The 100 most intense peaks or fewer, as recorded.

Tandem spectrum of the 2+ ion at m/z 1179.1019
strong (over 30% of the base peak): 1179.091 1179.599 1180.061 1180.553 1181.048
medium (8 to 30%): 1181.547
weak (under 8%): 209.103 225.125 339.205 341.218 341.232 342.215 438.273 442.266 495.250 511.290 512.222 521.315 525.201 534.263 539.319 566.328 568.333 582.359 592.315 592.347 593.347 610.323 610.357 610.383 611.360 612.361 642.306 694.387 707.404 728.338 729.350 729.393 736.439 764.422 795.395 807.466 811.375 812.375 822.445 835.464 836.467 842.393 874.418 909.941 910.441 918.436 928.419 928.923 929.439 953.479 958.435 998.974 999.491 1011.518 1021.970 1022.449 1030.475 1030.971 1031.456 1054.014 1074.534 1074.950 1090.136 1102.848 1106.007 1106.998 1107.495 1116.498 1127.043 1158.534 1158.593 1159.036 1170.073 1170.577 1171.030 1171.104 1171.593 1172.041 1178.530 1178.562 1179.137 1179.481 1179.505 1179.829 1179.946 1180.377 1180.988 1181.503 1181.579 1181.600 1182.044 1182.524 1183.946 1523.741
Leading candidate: PLQVTAPQPTQQDMQQPQPPK - 99%
Mods: none; Molecular formula: C102H165N29O33S; Monoisotopic mass: 2356.1845 Da; Backbone bonds with an ion: 11 of 20; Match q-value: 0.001; Precursor neutral mass: 2356.189 Da; Residues the ladder does not order: P1-Q3, P9-D13, P17-Q18, P19-K21
Annotation: 339.205: b3+ | 341.218: y3+ | 438.273: b4+ | 442.266: int. LQVT | 521.315: b5-H2O+ | 539.319: b5+ | 566.328: y5+ | 582.359: a6+ | 592.347: b6-H2O+ | 593.347: b6-H2O+ isotope | 610.357: b6+ | 611.360: b6+ isotope | 612.361: b6+ 2nd isotope | 694.387: y6+ | 707.404: b7+ | 807.466: a8+ | 822.445: y7+ | 835.464: b8+ | 836.467: b8+ isotope | 874.418: y15++ | 909.941: y16++ | 910.441: y16++ isotope | 953.479: y8+ | 1170.073: precursor-H2O++ | 1170.577: precursor-H2O++ isotope | 1179.091: precursor++

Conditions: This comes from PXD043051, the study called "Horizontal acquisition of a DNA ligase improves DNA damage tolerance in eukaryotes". The sample was obtained from Adineta vaga. Sample details: material: whole animal soluble protein extract. The sample was digested using trypsin. Instrument of acquisition: timsTOF Pro.